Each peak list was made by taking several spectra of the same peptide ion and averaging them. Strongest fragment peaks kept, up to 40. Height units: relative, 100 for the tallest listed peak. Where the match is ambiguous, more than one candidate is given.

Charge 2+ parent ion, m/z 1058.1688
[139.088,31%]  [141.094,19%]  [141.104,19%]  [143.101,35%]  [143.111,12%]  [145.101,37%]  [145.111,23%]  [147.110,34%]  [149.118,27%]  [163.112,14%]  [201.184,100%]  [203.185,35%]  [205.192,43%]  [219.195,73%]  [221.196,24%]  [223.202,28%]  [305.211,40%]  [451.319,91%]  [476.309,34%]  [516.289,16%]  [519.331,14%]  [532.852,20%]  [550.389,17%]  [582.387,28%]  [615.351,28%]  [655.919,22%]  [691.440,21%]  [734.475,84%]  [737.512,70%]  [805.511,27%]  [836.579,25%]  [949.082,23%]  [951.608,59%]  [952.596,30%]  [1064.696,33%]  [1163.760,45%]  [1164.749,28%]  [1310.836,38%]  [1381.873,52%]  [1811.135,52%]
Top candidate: (itraq8)-K(itraq8)VDLVFAPSVK(itraq8), probability 99%
Mods: an iTRAQ 8-plex tag on the N-terminus, an iTRAQ 8-plex tag on K1 and an iTRAQ 8-plex tag on K11 | Calculated monoisotopic mass: 2114.3231 Da | Matched intensity: 49% | Backbone bonds with an ion: 9 of 10 | Protein match: Pantothenate synthetase (panC, P31663) | Residues: 86-96 | Taxon: Escherichia coli | Order taken from the database: P8-S9
Assignments:
cleaved tag	305.211
y1	451.319
y2	550.389
b5 2+	582.387
b6 2+	655.919
b7 2+	691.440
y4	734.475
b1	737.512
y5	805.511
b2	836.579
b3	951.608
b3 M+1	952.596
b4	1064.696
b5	1163.760
y8	1164.749
b6	1310.836
b7	1381.873

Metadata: The sample under study is from Escherichia coli. Fragmentation type: HCD.